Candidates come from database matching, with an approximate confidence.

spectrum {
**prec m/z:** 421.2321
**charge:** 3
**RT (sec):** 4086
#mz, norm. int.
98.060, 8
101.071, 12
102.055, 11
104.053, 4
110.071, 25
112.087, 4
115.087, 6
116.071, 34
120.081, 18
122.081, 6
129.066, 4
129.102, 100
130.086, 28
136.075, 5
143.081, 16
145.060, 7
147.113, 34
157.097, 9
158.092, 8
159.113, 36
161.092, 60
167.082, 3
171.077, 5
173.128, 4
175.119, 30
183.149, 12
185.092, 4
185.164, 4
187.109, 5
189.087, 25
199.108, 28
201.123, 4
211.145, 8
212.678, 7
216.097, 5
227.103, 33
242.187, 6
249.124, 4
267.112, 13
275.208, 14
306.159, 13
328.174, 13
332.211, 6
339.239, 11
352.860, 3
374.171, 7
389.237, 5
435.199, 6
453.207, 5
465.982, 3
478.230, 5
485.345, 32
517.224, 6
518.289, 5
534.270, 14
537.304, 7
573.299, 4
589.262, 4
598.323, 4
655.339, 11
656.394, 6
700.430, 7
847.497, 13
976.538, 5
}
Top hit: TSPEFSQPLKK (very high, 99%)
Mods: none | Theoretical neutral mass: 1260.6714 Da | Explained intensity: 47% | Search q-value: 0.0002 | Source protein: Thioredoxin-related transmembrane protein 1 (Tmx1, Q8VBT0) | Protein positions: 222-232 | Protein's organism: Mus musculus | Order not fixed by the main ion series: T1-S2, S6-Q7, P8-L9
Peak labels: 101.07 is immonium Q; 102.06 is immonium E; 120.08 is immonium F; 129.10 is y1-18; 130.09 is y1-17; 147.11 is y1; 161.09 is a2; 171.08 is b2-18; 189.09 is b2; 275.21 is y2; 339.24 is PLK internal; 374.17 is PEF internal; 485.35 is y4; 537.30 is y9(2+); 589.26 is PEFSQ internal; 700.43 is y6; 847.50 is y7; 976.54 is y8

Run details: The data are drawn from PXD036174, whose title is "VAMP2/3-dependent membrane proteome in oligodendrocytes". Source species: Mus musculus. The protease here was trypsin. Instrument of acquisition: Q Exactive HF.